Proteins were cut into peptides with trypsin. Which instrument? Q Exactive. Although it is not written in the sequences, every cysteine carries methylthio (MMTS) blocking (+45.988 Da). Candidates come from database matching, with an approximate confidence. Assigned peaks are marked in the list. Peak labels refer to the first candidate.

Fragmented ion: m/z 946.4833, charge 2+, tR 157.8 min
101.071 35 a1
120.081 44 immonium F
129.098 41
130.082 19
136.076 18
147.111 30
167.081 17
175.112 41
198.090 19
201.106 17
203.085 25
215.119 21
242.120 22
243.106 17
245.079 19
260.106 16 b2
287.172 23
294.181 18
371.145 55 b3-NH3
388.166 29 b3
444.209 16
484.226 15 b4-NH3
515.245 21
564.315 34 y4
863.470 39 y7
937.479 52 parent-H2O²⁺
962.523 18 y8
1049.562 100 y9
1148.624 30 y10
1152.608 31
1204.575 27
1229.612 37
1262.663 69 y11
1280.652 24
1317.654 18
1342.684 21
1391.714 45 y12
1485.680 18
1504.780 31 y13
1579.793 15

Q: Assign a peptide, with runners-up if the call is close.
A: QMQLENVSVALDFLER
Reliability: 99%

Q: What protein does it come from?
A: Filamin (Q90WF1), residues 87 to 102.

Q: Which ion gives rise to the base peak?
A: You are looking at y9 at m/z 1049.562, which corresponds to the last 9 residues (SVALDFLER), charge 1+.